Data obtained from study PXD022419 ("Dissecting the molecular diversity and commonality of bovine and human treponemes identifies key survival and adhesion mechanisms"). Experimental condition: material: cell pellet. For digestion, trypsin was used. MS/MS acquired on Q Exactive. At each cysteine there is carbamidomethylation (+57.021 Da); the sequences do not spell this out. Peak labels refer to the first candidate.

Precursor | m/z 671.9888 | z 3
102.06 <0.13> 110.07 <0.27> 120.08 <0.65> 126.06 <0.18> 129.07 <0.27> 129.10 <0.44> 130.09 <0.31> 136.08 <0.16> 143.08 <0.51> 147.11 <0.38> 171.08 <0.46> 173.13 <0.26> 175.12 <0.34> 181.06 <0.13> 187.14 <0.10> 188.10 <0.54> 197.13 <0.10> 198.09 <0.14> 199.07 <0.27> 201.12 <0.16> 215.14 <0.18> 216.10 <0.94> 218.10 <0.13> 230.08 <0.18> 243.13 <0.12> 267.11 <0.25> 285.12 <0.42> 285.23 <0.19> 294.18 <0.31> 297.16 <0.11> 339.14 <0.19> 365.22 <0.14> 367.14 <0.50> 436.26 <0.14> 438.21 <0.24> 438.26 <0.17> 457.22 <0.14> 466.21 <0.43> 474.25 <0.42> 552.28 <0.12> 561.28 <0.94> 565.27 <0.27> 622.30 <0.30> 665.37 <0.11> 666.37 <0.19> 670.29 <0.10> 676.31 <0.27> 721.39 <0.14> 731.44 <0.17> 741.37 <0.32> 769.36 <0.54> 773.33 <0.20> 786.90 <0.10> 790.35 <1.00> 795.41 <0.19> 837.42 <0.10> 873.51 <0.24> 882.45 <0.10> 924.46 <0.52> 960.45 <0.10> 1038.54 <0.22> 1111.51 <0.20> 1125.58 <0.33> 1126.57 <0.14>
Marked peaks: 175.12 y1, 474.25 y4, 561.28 y5, 676.31 y6, 790.35 y7, 960.45 y9, 230.08 b3, 367.14 b4, 466.21 b5, 565.27 b6, 622.30 b7, 769.36 b8, 882.45 b9, 1111.51 b12, 457.22 y4-NH3, 773.33 y7-NH3, 339.14 a4, 438.21 a5, 741.37 a8, 110.07 immonium H, 120.08 immonium F
Possible identities:
1. DGGHVVGFLGDGINDSPAMR | 99%
Formula: C85H132N26O29S
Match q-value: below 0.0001
Observed mass: 2012.945 Da